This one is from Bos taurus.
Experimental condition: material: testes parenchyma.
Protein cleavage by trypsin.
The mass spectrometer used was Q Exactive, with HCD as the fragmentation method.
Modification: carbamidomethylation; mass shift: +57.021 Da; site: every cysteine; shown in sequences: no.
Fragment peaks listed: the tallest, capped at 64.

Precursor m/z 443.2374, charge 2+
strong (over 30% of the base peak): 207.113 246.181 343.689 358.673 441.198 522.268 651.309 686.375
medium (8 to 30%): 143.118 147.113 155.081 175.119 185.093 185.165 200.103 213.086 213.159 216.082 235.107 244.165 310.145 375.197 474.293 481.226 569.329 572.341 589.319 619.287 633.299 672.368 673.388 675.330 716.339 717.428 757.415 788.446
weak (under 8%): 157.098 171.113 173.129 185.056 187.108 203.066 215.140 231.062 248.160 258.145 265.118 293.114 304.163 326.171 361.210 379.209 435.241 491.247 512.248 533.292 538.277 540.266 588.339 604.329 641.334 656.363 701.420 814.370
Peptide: GAAPDIDVK
Confidence in the match: confident, 99%
Also possible: nothing close
PTMs: none
Chemical formula: C38H64N10O14
Monoisotopic mass: 884.4603 Da
Bonds covered: 7 of 8
Order not shown by the fragments: G1-A2
Assignments: y1 at 147.113, b3 at 200.103, y2 at 246.181, y6++ at 343.689, y3 at 361.210, y7++ at 379.209, y4 at 474.293, y5 at 589.319, y6 at 686.375, y7 at 757.415